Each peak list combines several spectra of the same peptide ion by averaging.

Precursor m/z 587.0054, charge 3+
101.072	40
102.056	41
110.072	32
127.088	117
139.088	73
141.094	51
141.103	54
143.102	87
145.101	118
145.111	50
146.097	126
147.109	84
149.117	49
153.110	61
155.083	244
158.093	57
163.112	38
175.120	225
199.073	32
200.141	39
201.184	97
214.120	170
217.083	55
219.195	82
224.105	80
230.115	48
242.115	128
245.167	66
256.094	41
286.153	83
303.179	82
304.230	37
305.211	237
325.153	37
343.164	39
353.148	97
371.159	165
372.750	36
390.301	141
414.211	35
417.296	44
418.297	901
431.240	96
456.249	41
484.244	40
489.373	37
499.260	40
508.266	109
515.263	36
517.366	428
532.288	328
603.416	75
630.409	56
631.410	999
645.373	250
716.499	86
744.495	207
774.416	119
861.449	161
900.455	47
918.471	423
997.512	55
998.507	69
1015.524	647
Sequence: (+304.21)-IVNLPGSEITQQR
Chance of being right: 0.99
Elemental formula: C69[13C]7H131N22[15N]O24 | Monoisotopic mass: 1757.9943 Da | Bond coverage: 12 of 12 | Protein: Respiratory nitrate reductase 1 alpha chain (narG, P09152) | Protein's organism: Escherichia coli | Order not shown by the fragments: none
Explained peaks: 101.072 imm(Q); 102.056 imm(E); 127.088 internal PG-28; 155.083 internal PG; 158.093 y1-17; 175.120 y1; 199.073 internal SE-18; 214.120 internal VN; 217.083 internal SE; 224.105 internal PGS-18; 230.115 internal TQ; 242.115 internal PGS; 286.153 y2-17; 303.179 y2; 305.211 whole tag; 371.159 internal PGSE; 390.301 a1; 414.211 y3-17; 418.297 b1; 431.240 y3; 484.244 internal PGSEI; 489.373 a2; 499.260 y9-18^2; 508.266 y9^2; 515.263 y4-17; 517.366 b2; 532.288 y4; 603.416 a3; 631.410 b3; 645.373 y5; 716.499 a4; 744.495 b4; 774.416 y6; 861.449 y7; 900.455 y8-18; 918.471 y8; 997.512 y9-18; 998.507 y9-17; 1015.524 y9

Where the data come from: Source species: Escherichia coli. Precursor fragmentation: HCD.